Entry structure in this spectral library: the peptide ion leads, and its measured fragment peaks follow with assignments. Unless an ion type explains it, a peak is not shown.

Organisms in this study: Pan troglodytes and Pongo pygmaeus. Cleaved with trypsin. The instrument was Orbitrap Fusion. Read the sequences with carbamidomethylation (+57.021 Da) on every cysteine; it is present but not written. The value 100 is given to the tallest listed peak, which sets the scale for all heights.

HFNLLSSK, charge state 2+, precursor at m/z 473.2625
110.0718 (100) [imm H] 147.1138 (22) [y1] 257.1436 (55) [a2] 321.1754 (44) [y3] 512.2567 (77) [b4]
625.3474 (55) [b5] 661.3860 (44) [y6] 712.3696 (42) [b6] 808.4683 (100) [y7]
Confidence: confident

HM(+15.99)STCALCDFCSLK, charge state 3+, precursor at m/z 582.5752
110.0704 (9) [imm H] 120.0822 (9) [imm F] 133.0430 (30) [imm C(cam)] 147.1147 (12) [y1] 276.0658 (9) [internal-CD]
347.2260 (16) [y3] 456.1882 (7) [y7-H2O^2] 473.1903 (8) [b4] 507.2614 (22) [y4] 633.2043 (24) [b5]
654.3277 (31) [y5] 676.2564 (11) [a6] 704.2392 (85) [b6] 753.3295 (10) [b7-CH4SO] 769.3541 (65) [y6]
789.3370 (9) [a7] 817.3200 (10) [b7] 929.3748 (100) [y7] 1042.4866 (21) [y8]
Confidence: confident

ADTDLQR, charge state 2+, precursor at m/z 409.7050
159.0769 (23) [a2] 175.1171 (10) [y1] 187.0749 (16) [b2] 288.1232 (9) [b3] 303.1738 (17) [y2]
365.1865 (16) [y6-H2O^2] 385.1329 (8) [b4-H2O] 416.2585 (47) [y3] 531.2941 (51) [y4] 632.3362 (100) [y5]
730.3449 (7) [y6-NH3] 747.3699 (24) [y6]
Confidence: confident